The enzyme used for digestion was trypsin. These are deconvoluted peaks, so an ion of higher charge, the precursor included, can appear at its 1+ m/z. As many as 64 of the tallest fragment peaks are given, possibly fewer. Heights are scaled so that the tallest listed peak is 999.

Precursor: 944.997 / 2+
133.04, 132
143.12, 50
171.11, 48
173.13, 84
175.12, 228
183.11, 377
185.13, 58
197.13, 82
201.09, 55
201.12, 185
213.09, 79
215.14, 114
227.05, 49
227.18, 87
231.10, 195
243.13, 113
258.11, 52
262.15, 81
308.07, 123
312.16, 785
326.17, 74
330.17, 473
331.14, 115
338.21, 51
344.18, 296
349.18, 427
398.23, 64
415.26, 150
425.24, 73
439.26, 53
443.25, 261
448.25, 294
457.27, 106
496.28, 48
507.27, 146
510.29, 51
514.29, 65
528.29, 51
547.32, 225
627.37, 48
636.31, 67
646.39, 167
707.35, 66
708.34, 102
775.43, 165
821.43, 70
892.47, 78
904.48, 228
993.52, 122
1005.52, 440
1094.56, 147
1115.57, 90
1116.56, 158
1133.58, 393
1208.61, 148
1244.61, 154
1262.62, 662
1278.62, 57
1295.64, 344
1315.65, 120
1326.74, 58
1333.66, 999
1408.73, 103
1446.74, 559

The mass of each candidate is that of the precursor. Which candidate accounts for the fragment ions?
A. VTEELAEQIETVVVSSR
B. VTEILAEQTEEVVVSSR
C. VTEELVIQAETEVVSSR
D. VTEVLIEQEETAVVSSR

B, peptide VTEILAEQTEEVVVSSR.

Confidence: 0.99
Peak assignments: a2 (173.13), y1 (175.12), b2-H2O (183.11), int(LA) (185.13), int(AE) (201.09), b2 (201.12), int(TE-H2O) (213.09), int(EI-CO) (215.14), int(IL) (227.18), int(TE) (231.10), int(EI) (243.13), int(EQ) (258.11), y2 (262.15), b3-H2O (312.16), int(TEI-H2O) (326.17), b3 (330.17), int(TEI) (344.18), y3 (349.18), b4-H2O (425.24), b4 (443.25), y4 (448.25), int(TEIL) (457.27), y5 (547.32), b6 (627.37), y6 (646.39), y7 (775.43), y8 (904.48), y9 (1005.52), y10-H2O (1115.57), y10-NH3 (1116.56), y10 (1133.58), y11-H2O (1244.61), y11 (1262.62), y12-H2O (1315.65), y12 (1333.66), y13 (1446.74)